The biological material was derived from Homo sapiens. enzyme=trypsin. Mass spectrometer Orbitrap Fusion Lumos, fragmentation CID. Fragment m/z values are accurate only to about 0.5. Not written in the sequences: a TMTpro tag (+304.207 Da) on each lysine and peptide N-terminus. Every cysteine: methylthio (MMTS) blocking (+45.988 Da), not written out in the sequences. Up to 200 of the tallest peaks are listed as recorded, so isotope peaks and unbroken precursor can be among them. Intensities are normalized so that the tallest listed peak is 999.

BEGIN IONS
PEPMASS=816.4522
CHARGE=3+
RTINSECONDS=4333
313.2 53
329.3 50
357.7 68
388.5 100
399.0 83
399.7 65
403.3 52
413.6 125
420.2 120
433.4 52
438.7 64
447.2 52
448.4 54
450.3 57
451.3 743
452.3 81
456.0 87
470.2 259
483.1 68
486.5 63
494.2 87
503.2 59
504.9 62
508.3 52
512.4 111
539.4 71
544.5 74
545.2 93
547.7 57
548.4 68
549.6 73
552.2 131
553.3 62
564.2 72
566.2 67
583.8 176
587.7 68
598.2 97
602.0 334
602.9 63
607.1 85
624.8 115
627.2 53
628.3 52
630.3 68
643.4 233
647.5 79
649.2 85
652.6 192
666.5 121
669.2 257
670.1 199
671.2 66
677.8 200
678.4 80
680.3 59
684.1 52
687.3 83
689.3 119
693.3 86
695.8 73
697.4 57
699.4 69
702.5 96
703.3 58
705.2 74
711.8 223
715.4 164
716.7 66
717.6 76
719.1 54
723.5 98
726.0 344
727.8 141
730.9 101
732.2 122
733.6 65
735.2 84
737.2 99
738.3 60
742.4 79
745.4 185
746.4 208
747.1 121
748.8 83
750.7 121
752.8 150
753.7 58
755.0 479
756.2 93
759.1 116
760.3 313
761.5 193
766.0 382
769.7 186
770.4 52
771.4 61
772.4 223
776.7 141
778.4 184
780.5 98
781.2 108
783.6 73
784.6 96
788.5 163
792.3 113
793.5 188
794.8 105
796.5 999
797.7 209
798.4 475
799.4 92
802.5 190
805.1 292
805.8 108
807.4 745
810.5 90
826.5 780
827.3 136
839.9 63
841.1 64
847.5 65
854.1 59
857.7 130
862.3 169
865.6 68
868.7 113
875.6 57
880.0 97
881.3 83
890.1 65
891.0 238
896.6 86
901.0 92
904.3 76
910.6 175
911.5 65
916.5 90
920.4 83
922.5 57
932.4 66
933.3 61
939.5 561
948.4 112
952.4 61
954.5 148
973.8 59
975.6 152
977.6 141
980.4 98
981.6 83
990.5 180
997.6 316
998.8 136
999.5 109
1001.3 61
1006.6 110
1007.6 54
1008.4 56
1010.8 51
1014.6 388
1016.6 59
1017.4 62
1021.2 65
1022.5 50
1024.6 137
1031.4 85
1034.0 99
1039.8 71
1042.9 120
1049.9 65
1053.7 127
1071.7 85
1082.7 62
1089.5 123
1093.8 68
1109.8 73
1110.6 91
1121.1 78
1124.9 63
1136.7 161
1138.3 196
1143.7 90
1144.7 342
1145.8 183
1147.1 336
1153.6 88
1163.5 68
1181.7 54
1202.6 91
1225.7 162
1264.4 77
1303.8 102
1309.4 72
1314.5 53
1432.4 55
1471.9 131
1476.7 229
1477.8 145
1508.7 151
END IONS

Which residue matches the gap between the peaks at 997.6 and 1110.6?
Between the peaks lies a gap of 113.0, matching leucine or isoleucine (L/I), for which the residue mass is 113.1.

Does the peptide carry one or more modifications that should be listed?
No, none to report.

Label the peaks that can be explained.
420.2 [b1], 451.3 [y1], 452.3 [y1 isotope], 689.3 [b4], 699.4 [y3], 726.0 [b11²⁺], 755.0 [y11²⁺], 760.3 [b12-H2O²⁺], 796.5 [y4], 798.4 [a5], 826.5 [b5 or b13²⁺], 880.0 [y13²⁺], 910.6 [y5], 911.5 [y5 isotope], 939.5 [b6], 948.4 [b15²⁺], 997.6 [y6], 998.8 [y6 isotope], 1014.6 [y16²⁺], 1110.6 [y7], 1225.7 [y8], 1508.7 [y11]

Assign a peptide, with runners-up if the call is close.
1. DAPTHLPSVDLSNPFTK [0.99]

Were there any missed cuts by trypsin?
There are none.